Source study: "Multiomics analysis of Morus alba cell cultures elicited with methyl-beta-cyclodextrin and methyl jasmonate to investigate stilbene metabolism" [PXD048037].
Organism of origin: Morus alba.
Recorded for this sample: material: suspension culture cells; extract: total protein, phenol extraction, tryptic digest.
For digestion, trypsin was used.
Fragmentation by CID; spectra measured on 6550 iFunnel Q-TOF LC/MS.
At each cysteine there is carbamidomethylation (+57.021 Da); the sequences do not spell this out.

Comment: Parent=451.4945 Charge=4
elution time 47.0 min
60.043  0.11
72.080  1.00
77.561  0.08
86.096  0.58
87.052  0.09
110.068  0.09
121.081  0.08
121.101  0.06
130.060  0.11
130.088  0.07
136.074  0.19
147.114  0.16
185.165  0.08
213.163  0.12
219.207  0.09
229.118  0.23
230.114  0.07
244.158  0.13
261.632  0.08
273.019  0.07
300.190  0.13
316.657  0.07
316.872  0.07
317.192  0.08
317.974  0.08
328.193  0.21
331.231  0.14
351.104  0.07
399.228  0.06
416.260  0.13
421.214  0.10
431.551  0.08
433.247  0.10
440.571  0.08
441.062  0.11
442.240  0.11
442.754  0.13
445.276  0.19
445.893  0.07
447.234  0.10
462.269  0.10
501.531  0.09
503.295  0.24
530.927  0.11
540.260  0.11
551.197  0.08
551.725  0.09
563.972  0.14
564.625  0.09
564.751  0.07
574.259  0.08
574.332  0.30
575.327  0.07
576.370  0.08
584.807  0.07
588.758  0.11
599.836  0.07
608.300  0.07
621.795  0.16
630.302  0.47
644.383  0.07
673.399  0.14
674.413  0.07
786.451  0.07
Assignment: not identified